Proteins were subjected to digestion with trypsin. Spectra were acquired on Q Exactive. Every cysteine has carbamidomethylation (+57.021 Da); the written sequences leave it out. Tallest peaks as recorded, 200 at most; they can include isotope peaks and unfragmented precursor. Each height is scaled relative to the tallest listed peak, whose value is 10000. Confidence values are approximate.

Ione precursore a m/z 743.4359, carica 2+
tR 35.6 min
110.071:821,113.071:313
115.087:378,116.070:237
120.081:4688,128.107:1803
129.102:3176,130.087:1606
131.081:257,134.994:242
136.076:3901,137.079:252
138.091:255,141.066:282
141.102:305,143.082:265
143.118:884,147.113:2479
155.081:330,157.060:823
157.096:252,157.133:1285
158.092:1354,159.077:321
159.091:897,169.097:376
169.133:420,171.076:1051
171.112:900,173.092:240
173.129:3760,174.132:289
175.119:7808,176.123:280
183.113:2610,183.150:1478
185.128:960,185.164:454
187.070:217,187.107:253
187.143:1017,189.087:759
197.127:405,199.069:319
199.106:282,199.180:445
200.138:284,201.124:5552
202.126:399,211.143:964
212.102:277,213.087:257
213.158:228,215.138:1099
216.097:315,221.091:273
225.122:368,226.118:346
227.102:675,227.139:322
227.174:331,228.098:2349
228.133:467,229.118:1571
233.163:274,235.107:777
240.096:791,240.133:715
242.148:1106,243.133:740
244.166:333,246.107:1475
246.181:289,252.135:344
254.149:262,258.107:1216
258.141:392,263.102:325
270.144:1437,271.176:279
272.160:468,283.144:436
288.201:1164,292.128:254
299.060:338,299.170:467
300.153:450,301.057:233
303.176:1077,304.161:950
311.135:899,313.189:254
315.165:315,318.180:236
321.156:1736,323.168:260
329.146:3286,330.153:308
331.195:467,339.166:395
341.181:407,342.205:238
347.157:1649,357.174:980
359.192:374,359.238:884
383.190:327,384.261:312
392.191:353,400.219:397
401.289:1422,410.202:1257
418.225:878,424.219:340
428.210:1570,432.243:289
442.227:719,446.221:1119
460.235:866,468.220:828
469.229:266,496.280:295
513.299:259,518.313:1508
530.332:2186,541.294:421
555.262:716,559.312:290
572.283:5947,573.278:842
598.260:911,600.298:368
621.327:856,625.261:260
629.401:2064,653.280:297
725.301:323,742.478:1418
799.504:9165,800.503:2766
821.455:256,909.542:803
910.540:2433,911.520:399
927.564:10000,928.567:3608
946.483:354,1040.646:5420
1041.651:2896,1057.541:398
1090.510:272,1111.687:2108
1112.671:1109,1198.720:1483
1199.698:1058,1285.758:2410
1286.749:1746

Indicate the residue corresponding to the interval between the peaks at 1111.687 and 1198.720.
The gap amounts to 87.033; the matching residue is serine (S) at residue mass 87.032.

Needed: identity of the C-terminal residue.
R (arginine).

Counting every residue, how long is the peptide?
Length: 14 residues.

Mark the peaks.
927.564  y8
799.504  y7
175.119  y1
201.124  b2
1040.646  y9
173.129  a2
928.567  y8 13C
1041.651  y9 13C
800.503  y7 13C
183.113  b2-H2O
910.540  y8-NH3
1285.758  y12
228.098  SSA-H2O internal
530.332  y4
1111.687  y10
629.401  y5
347.157  TSSA internal
229.118  VE internal
428.210  b5-H2O
1198.720  y11
246.107  SSA internal
270.144  b3-H2O
401.289  y3
158.092  y1-NH3
157.133  AI-CO internal
288.201  y2
446.221  b5
242.148  IQ internal
215.138  EL-CO internal
171.076  TS-H2O internal
357.174  b4-H2O
185.128  AI internal
171.112  GL internal
143.118  GL-CO internal
909.542  y8-H2O
189.087  TS internal
243.133  EL internal
272.160  SAI internal
299.170  IQG internal
185.164  LV-CO internal
199.180  LI-CO internal
541.294  b6-H2O
202.126  b2 13C
400.219  SAIQ internal
359.192  SSAI internal
225.122  EL-H2O internal
227.174  LI internal
159.077  SA internal
384.261  y3-NH3
559.312  b6
174.132  a2 13C
141.066  SA-H2O internal
176.123  y1 13C
271.176  y2-NH3
254.149  SAI-H2O internal
513.299  y4-NH3
131.081  SA-CO internal
313.189  AIQ internal
342.205  LVE internal
213.158  LV internal

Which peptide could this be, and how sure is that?
VTSSAIQGLVELIR [near certain]

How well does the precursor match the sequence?
Error +0.7 ppm vs. calculated m/z 743.4354.